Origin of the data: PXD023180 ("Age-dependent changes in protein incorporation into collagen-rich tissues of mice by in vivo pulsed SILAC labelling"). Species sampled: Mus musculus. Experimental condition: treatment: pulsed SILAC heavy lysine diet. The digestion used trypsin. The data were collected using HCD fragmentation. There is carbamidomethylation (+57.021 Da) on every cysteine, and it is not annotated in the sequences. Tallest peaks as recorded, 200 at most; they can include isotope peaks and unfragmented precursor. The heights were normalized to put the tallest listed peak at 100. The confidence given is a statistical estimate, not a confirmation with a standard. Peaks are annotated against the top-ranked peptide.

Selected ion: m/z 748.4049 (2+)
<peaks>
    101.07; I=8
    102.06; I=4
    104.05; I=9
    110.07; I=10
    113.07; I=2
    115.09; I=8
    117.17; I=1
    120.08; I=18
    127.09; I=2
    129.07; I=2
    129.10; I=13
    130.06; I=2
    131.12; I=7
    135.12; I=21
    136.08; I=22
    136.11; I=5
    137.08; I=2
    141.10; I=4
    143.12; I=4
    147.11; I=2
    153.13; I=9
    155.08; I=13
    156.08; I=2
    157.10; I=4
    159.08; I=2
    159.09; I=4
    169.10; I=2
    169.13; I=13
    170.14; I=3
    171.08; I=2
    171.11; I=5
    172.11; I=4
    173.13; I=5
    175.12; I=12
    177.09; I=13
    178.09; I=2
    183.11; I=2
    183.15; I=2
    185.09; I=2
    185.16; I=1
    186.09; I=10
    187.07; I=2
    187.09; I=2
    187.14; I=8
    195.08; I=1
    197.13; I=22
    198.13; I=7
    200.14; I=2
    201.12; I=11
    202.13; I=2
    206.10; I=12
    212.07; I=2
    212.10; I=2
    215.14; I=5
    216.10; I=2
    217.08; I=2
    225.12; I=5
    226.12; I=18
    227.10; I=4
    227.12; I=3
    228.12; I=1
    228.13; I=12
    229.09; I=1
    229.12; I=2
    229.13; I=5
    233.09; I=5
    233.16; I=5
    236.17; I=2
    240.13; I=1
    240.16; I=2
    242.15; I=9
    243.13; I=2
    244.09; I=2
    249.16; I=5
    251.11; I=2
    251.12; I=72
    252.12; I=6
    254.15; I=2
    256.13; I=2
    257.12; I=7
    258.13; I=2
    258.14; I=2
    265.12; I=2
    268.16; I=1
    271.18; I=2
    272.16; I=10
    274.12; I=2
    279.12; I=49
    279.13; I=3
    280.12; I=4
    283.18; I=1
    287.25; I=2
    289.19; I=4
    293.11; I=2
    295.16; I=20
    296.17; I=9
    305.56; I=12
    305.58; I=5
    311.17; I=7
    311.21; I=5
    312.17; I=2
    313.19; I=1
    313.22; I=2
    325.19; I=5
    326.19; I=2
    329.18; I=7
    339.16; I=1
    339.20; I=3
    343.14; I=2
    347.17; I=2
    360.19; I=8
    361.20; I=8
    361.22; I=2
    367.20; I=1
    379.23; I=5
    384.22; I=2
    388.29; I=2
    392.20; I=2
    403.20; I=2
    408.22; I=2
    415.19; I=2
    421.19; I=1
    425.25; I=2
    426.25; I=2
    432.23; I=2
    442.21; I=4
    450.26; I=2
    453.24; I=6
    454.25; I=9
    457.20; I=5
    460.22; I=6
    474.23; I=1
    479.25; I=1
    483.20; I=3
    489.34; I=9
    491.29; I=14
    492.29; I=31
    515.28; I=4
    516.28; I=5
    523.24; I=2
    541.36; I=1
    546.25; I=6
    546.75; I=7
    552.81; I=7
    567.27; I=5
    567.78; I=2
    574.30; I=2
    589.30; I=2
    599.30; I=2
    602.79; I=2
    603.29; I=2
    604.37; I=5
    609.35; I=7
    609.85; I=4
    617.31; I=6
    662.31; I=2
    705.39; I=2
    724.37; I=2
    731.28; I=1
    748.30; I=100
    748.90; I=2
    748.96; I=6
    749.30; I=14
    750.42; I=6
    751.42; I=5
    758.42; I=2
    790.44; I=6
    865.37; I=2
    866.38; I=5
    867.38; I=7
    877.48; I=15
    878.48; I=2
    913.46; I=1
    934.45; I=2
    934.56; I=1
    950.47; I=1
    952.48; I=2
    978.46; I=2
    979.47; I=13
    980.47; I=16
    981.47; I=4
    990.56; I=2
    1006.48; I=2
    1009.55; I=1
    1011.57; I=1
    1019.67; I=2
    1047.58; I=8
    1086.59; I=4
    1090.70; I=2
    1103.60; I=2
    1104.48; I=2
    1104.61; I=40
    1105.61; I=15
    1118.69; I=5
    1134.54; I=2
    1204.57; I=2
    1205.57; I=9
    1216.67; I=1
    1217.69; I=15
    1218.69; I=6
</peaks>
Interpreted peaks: y1 153.13; y2 287.25; y3 388.29; y4 489.34; y5 604.37; y6 790.44; y7 877.48; y8 990.56; y9 1047.58; y10 1104.61; y10^2 552.81; y11 1217.69; y11^2 609.35; b2 279.12; b3 392.20; y1-H2O 135.12; y1-NH3 136.11; y10-H2O 1086.59; a2 251.12; internal IGG 228.13; internal GLS-H2O 240.13; internal GLS 258.14; imm(M) 104.05; imm(F) 120.08; imm(W) 159.09; a2 13C 252.12; b2 13C 280.12; y11^2 13C 609.85; y7 13C 878.48; y10 13C 1105.61; y11 13C 1218.69
Best hit: MFIGGLSWDTTK(+6)K(+6)
Match probability: 99%
PTMs: a heavy SILAC label on K12 and a heavy SILAC label on K13
Molecular formula: C56[13C]12H106N16O19S
Calculated monoisotopic mass: 1494.7943 Da
Mass error: +0.6 ppm
Bonds covered: 11 of 12
From protein: Heterogeneous nuclear ribonucleoprotein D0 (Hnrnpd, Q60668)
Residues: 99-111
Order taken from the database: M1-F2